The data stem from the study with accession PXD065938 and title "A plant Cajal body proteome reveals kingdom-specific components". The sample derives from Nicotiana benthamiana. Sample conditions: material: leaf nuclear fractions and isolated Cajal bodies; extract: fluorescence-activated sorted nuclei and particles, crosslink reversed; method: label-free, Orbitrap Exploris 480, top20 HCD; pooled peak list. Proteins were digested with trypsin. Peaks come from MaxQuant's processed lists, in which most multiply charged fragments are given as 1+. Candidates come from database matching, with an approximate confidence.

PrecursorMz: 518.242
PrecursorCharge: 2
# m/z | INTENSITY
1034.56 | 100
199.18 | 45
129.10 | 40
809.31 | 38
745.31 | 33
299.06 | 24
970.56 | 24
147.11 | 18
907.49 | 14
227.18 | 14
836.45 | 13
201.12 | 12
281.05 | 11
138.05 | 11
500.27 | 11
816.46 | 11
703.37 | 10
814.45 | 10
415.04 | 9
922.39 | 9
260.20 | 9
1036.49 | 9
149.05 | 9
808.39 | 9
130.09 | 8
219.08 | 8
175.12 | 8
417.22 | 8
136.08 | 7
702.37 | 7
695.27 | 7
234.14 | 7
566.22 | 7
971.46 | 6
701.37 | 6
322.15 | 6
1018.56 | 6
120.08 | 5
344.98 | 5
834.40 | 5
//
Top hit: LLNEEDM(ox)R
Chance of being right: 99%
Chemical formula: C41H70N12O17S; Theoretical neutral mass: 1034.4703 Da; Bond coverage: 6 of 7; Measured neutral mass: 1034.469 Da; Order taken from the database: E5-D6
Marked peaks:
- y1, 175.12
- a2, 199.18
- b2, 227.18
- y2, 322.15
- y4, 566.22
- y5, 695.27
- y6-CH4SO, 745.31
- y6, 809.31
- y7, 922.39